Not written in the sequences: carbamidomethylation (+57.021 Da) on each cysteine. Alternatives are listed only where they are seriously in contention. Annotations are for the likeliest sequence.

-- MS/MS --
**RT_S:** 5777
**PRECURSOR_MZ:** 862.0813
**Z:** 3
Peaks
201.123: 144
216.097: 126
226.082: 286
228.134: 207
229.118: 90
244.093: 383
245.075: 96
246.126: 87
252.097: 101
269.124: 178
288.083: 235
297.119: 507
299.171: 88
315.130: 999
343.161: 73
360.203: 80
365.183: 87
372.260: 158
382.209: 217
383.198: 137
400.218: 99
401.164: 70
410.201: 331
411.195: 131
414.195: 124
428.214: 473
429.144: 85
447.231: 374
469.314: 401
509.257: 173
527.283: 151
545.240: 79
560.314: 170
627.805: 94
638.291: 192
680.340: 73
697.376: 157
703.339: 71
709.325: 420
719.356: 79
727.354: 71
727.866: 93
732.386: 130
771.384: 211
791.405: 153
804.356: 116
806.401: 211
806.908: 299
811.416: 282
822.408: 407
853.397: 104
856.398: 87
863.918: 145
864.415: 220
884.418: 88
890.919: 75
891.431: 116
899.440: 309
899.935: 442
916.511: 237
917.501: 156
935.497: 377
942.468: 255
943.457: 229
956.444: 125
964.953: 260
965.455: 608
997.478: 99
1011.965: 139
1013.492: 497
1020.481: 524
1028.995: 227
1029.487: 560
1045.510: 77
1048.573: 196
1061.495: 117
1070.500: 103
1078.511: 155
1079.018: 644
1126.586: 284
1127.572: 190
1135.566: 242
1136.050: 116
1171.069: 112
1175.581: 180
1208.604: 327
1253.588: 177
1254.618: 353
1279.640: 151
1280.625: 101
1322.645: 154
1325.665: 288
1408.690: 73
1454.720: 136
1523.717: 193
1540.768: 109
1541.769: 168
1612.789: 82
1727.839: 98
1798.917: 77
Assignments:
y3: 360.20
y4: 447.23
y5: 560.31
y6: 697.38
y7: 811.42
y8: 942.47
y9: 1013.49
y10: 1126.59
y11: 1254.62
y12: 1325.67
y13: 1454.72
y13^2+: 727.87
y14: 1541.77
y14^2+: 771.38
y15: 1612.79
y15^2+: 806.91
y16: 1727.84
y16^2+: 864.42
y17^2+: 899.94
y18^2+: 965.46
y19^2+: 1029.49
y20^2+: 1079.02
y21^2+: 1135.57
y22^2+: 1171.07
b2: 244.09
b3: 315.13
b4: 428.21
b5: 527.28
y6-17: 680.34
y13-17^2+: 719.36
y14-18: 1523.72
y17-18^2+: 890.92
y17-17^2+: 891.43
y18-18^2+: 956.44
y19-18^2+: 1020.48
y20-17^2+: 1070.50
b2-18: 226.08
b3-18: 297.12
b4-18: 410.20
b4-17: 411.20
a2: 216.10
a4: 400.22
precursor-17^3+: 856.40
internal LS: 201.12
internal VQ: 228.13
internal NAL: 299.17
Best match: ENALVQMADASQ[+0.9840]AQLAMNHLSGQR
Estimated confidence: good
Other candidates: ENALVQMADASQAQ[+0.9840]LAMNHLSGQR [speculative]
PTMs: deamidation on Q12
Calculated monoisotopic mass: 2583.2170 Da
Error: +2.0 ppm
Cleavages seen: 20 of 23
Neutral mass: 2583.222 Da
Residues whose order the peaks leave open: E1-N2, G22-R24

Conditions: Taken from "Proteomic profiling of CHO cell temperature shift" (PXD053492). Material from Cricetulus griseus was analysed. The study asks how lowering culture temperature changes the proteome of a monoclonal antibody-producing CHO-K1 cell line. Shake-flask cultures were grown at 37 °C, and after 48 h some flasks were shifted to 31 °C while the others stayed at 37 °C. Cells were sampled for label-free LC-MS/MS proteomics. Cells were lysed in RIPA buffer with sonication, then digested with trypsin by semi-automated SP3. Peptides were separated by nano C18 reversed-phase LC with a 150 min gradient and analysed by Orbitrap DDA (top 20 HCD) in positive mode. Sample details: strain: CHO-K1 (monoclonal antibody producing); material: cells; medium: SFM-II; treatment: 37 °C (no shift). The enzyme used for digestion was trypsin. MS instrument: Orbitrap Eclipse | fragmentation: HCD.